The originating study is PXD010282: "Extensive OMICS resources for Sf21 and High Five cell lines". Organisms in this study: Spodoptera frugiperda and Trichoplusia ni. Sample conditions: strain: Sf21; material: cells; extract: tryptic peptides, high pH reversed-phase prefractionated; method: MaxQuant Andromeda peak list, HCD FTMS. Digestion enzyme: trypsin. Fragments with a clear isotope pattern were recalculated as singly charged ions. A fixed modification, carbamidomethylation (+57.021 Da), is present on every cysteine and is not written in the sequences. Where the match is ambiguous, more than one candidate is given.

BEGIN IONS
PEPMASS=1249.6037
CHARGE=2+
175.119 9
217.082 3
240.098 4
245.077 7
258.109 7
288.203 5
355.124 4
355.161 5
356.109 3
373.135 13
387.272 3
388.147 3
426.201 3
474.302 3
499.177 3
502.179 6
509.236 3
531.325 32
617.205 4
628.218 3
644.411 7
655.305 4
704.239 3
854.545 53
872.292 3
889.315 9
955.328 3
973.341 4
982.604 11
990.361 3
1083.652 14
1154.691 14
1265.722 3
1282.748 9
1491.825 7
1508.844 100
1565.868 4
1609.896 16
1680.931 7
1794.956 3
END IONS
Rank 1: DEQEDSNATPEQATQPLIGSVLR
Estimated probability: 99%
PTMs: none | Elemental formula: C103H168N30O42 | Monoisotopic mass: 2497.1932 Da | Bonds covered: 19 of 22 | Stretches of unproven order: D1-E2, P10-E11, P16-L17
Explained peaks:
175.119	y1 +R
288.203	y2 +L
387.272	y3 +V
474.302	y4 +S
531.325	y5 +G
644.411	y6 +I
854.545	y8 +PL
982.604	y9 +Q
1083.652	y10 +T
1154.691	y11 +A
1282.748	y12 +Q
1508.844	y14 +PE
1609.896	y15 +T
1680.931	y16 +A
1794.956	y17 +N
245.077	b2 +DE
373.135	b3 +Q
502.179	b4 +E
617.205	b5 +D
704.239	b6 +S
889.315	b8 +NA
990.361	b9 +T
1265.722	y12-NH3
1491.825	y14-NH3
355.124	b3-H2O
356.109	b3-NH3
872.292	b8-NH3
973.341	b9-NH3
217.082	a2
240.098	internal-EQ-H2O
258.109	internal-EQ
355.161	internal-PEQ
388.147	internal-DSNA
426.201	internal-PEQA
655.305	internal-PEQATQ